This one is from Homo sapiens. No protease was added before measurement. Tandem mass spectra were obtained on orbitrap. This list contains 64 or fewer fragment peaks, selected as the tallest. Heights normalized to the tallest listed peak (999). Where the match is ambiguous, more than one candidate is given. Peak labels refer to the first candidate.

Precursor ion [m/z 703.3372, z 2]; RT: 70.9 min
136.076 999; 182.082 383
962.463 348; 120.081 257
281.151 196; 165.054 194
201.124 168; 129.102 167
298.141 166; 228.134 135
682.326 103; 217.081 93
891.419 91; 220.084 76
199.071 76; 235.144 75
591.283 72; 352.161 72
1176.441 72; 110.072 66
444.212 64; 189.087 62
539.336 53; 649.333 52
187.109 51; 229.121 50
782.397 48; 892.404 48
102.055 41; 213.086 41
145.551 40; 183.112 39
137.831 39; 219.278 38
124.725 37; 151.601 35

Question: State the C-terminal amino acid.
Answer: Tyrosine, i.e. Y.

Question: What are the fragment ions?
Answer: y1 = 182.082, y2 = 281.151, b2 = 217.081, b4 = 444.212, b5 = 591.283, b8 = 891.419, b9 = 962.463, b2-H2O = 199.071, b3-H2O = 298.141, a2 = 189.087, internal TV-H2O = 183.112, internal TV = 201.124, internal VQ = 228.134, imm(F) = 120.081, imm(Y) = 136.076

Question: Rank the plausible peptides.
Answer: DTVQFGKDAYVY
How sure: confident, 99%

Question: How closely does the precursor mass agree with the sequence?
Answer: The m/z calculates to 703.3353, so the error is +2.6 ppm.

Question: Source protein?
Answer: MICOS complex subunit MIC27 (APOOL, Q6UXV4), residues 92 to 103.

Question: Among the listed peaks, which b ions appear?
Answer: b2, b4, b5, b8 and b9.